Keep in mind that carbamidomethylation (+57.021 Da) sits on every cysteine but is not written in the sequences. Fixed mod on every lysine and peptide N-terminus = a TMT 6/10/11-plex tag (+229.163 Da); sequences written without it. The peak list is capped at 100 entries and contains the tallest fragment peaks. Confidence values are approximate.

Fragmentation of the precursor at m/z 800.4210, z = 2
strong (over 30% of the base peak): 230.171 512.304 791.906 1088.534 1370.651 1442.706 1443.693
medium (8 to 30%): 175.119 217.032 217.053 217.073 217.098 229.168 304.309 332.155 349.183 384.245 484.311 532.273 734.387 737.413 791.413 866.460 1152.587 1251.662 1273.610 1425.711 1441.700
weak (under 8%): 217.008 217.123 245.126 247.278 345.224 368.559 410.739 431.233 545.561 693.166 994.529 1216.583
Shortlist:
1. PGQPQEQSAVSSR - almost certain, 99%
Modified residues: only the fixed ones
Elemental formula: C63[13C]4H111N20[15N]O24
Calculated monoisotopic mass: 1598.8215 Da
Precursor mass error: +3.7 ppm
Explained intensity: 64%
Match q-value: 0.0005
Observed mass: 1598.827 Da
Order not shown by the fragments: P4-Q5, S8-A9
Marked peaks: 175.12 (y1), 230.17 (whole tag), 245.13 (y2-NH3), 332.16 (y3-NH3), 349.18 (y3), 384.25 (b2), 431.23 (y4-NH3), 484.31 (a3), 512.30 (b3), 734.39 (y7), 737.41 (b5), 791.41 (parent-H2O++), 791.91 (parent-NH3++), 866.46 (b6), 994.53 (b7), 1088.53 (y10), 1152.59 (b9), 1216.58 (y11), 1251.66 (b10), 1273.61 (y12), 1425.71 (b12)

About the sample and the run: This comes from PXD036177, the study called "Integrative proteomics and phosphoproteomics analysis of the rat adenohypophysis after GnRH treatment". Organism of origin: Rattus norvegicus. Proteolysis: trypsin. Instrument: Q Exactive HF (fragmentation by HCD).